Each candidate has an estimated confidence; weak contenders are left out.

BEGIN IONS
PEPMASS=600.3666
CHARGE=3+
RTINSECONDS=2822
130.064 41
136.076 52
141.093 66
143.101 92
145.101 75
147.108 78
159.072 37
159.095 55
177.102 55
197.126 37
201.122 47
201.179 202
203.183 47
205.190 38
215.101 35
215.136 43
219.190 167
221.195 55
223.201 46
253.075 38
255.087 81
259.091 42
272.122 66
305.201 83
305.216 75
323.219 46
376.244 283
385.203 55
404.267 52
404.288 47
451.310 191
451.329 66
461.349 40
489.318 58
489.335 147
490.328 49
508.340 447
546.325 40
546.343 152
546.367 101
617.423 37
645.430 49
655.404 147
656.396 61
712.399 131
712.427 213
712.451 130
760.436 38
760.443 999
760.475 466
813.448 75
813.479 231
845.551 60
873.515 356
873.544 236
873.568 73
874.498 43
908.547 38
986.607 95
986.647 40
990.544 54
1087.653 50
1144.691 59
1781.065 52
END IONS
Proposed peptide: [iTRAQ8plex]-ALGVDILTGFGK[iTRAQ8plex], firm
PTMs: an iTRAQ 8-plex tag on the N-terminus and an iTRAQ 8-plex tag on K12
Formula: C69[13C]14H139N19[15N]2O22
Calculated mass: 1798.0814 Da
Precursor mass error: -1.9 ppm
Intensity explained: 48%
Backbone bonds with an ion: 10 of 11
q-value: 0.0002
Precursor neutral mass: 1798.078 Da
Order not shown by the fragments: G3-V4
Peak labels:
- b5, 760.443
- y2, 508.340
- b1, 376.244
- b6, 873.544
- y5, 813.479
- y4, 712.427
- y1, 451.310
- b2, 489.335
- y3, 655.404
- b7, 986.607
- int. GVD, 272.122
- b9, 1144.691
- b8, 1087.653
- y2-H2O, 490.328
- b4, 645.430
- int. LT, 215.136
- y6-H2O, 908.547
- int. LT-H2O, 197.126
- a4, 617.423
- int. VD, 215.101

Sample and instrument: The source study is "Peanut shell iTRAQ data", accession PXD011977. Organism(s): Arachis hypogaea. Recorded for this sample: run type: fraction series; material: shell; extract: high-pH reversed-phase peptide fraction; itraq channels: mixed treatment conditions. Proteins were digested with trypsin. The instrument in this experiment was TripleTOF 5600.